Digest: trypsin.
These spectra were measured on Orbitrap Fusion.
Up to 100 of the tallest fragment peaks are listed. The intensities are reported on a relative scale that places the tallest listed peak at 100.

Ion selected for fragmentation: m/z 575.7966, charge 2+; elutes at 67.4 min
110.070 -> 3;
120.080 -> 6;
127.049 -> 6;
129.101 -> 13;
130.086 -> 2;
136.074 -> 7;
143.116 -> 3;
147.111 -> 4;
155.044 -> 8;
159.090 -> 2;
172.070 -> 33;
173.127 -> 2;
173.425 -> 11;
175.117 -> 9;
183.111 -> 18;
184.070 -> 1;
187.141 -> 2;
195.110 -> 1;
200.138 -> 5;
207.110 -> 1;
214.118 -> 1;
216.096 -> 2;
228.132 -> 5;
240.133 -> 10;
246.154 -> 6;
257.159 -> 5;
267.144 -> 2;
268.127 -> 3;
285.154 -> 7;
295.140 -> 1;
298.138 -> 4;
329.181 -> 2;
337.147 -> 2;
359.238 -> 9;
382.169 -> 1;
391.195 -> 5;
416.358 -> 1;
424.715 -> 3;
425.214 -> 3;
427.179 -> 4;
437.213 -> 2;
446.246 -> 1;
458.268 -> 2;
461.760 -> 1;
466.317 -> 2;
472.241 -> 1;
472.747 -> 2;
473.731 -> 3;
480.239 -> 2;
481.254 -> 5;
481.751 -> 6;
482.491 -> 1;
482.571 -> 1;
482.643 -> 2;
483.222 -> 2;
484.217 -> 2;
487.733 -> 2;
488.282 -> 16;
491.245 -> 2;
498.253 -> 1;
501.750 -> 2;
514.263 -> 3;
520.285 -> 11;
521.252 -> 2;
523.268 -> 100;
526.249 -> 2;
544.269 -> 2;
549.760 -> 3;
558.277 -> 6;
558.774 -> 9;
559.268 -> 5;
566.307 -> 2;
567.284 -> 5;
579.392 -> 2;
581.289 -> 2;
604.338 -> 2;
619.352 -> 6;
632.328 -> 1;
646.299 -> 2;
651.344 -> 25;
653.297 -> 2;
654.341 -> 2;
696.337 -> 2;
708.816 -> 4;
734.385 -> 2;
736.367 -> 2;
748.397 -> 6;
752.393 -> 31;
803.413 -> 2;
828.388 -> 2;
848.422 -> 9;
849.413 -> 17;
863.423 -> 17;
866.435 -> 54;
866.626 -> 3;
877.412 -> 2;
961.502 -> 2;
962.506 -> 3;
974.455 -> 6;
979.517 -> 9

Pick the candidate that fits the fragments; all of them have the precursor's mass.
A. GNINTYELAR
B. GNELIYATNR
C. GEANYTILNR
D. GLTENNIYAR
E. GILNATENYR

Answer: A

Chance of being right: 0.99
Annotation: immonium Y = 136.07, b2-17 = 155.04, b2 = 172.07, y1 = 175.12, internal-NI-28 = 200.14, internal-NT = 216.10, internal-NI = 228.13, y2 = 246.15, a3 = 257.16, b3-18 = 267.14, b3-17 = 268.13, b3 = 285.15, internal-INT = 329.18, y3 = 359.24, b4-17 = 382.17, y7-18^2 = 424.72, y7-17^2 = 425.21, y8-18^2 = 481.25, y8-17^2 = 481.75, b5-17 = 483.22, y4 = 488.28, parent-17^2 = 567.28, y5 = 651.34, y6-18 = 734.39, y6 = 752.39, y7-18 = 848.42, y7-17 = 849.41, y7 = 866.44, y8-18 = 961.50, y8 = 979.52